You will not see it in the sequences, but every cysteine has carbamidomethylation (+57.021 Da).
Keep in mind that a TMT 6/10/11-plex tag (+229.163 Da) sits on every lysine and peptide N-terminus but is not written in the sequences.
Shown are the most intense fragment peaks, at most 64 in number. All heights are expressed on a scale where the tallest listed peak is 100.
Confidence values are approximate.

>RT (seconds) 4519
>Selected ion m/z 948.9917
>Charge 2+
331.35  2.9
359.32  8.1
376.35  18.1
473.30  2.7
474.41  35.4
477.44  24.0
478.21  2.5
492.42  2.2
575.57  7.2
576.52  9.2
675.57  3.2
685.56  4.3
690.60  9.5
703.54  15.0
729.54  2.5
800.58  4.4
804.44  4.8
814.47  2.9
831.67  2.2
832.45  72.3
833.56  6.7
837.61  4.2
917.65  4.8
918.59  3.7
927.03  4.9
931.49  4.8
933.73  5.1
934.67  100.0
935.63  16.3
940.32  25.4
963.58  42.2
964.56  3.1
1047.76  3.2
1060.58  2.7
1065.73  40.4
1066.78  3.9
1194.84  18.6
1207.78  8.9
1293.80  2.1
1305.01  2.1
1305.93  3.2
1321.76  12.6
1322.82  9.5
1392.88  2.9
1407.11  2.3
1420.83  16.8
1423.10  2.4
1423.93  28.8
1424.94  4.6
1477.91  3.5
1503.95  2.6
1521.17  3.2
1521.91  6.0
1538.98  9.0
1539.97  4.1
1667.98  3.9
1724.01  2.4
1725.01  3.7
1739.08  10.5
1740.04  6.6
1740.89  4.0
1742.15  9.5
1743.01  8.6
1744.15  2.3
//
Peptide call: EDTQEMPFNVTK (99%)
Modified residues: only the fixed ones | Theoretical neutral mass: 1895.9705 Da | Precursor error: -0.8 ppm | Intensity explained: 84% | Bonds covered: 11 of 11 | From protein: NK13 (Serpinb6b, O08804) | Species: Mus musculus | Precursor neutral mass: 1895.969 Da
Assigned peaks: a1 (331.35); b1 (359.32); y1 (376.35); b2 (474.41); y2 (477.44); b3 (575.57); y3 (576.52); a4 (675.57); b4-H2O (685.56); y4 (690.60); b4 (703.54); b5-H2O (814.47); b5 (832.45); b5 isotope (833.56); y5 (837.61); y6-NH3 (917.65); y6 (934.67); y6 isotope (935.63); precursor-H2O++ (940.32); b6 (963.58); b6 isotope (964.56); y7-H2O (1047.76); b7 (1060.58); y7 (1065.73); y7 isotope (1066.78); y8 (1194.84); b8 (1207.78); a9 (1293.80); b9 (1321.76); y9 (1322.82); a10 (1392.88); b10 (1420.83); y10 (1423.93); y10 isotope (1424.94); b11-H2O (1503.95); y11 (1538.98); y11 isotope (1539.97)

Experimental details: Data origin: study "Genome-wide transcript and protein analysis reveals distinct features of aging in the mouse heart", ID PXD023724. Species of origin: Mus musculus. Sample details: strain: Diversity Outbred; material: heart; mixed in run: 10 mice of ages 6, 12 and 18 months, both sexes. Peptides were produced with trypsin as the protease. Measured on Orbitrap Fusion (CID). The fragment scans are low resolution (about ±0.5 m/z).